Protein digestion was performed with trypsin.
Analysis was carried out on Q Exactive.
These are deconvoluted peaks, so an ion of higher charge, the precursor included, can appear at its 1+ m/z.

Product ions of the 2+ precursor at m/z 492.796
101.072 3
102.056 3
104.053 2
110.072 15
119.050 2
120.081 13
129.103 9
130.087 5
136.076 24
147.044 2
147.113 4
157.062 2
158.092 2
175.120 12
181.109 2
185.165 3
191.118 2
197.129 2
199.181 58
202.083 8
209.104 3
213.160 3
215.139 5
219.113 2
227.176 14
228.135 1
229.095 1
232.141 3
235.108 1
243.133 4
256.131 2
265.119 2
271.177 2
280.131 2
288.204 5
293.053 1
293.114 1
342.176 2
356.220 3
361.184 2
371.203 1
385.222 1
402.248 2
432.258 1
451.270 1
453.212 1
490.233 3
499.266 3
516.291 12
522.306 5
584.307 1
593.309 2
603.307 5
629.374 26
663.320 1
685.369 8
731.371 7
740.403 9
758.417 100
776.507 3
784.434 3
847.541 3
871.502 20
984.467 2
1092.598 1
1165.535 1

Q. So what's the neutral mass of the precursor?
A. 983.577 Da, where the mass equals 2 times (m/z − 1.00728).

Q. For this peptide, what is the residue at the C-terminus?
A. Arginine, i.e. R.

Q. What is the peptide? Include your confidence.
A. IIEINNIR
Estimated confidence: 99%
Could also be: none

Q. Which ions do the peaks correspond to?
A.
175.12: y1
288.20: y2
402.25: y3
516.29: y4
629.37: y5
758.42: y6
871.50: y7
227.18: b2
356.22: b3
158.09: y1-NH3
271.18: y2-NH3
385.22: y3-NH3
499.27: y4-NH3
740.40: y6-H2O
371.20: y6-NH3++
199.18: a2
215.14: int IE-CO
228.14: int IN
229.10: int NN
243.13: int IE
342.18: int INN
102.06: imm. E

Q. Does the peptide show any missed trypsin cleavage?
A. No missed sites.